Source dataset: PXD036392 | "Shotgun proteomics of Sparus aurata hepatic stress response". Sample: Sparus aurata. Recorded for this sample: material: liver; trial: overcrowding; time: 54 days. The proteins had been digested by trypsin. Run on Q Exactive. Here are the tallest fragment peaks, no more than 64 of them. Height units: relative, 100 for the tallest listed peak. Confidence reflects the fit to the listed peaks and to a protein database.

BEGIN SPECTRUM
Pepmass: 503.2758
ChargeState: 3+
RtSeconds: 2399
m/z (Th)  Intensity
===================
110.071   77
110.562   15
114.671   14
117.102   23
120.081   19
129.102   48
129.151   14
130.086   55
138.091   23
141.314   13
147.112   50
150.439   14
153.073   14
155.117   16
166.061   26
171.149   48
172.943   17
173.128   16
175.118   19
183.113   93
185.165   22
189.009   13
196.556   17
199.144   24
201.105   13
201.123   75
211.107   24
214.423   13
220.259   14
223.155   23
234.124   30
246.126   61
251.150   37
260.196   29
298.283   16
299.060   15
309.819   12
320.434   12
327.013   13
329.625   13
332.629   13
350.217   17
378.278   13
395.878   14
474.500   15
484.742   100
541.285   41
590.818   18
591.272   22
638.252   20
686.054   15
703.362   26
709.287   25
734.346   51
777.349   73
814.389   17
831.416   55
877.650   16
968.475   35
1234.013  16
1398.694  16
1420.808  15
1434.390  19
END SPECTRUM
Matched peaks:
  147.11 y1 +K
  260.20 y2 +L
  703.36 y6
  831.42 y7 +Q
  968.48 y8 +H
  484.74 y8²⁺
  541.29 y9²⁺ +I
  590.82 y10²⁺ +V
  129.10 y1-H2O
  130.09 y1-NH3
  814.39 y7-NH3
  211.11 b2-H2O
  201.12 a2
  350.22 int. VIH
  110.07 immonium H
ID: EVVVIHQDQEALK
Match probability: 99%
PTMs: none | Theoretical neutral mass: 1506.8042 Da | Error: +0.9 ppm | Explained intensity: 38% | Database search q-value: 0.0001 | Taxon: Sparus aurata | Order not fixed by the main ion series: E1-V3, D8-A11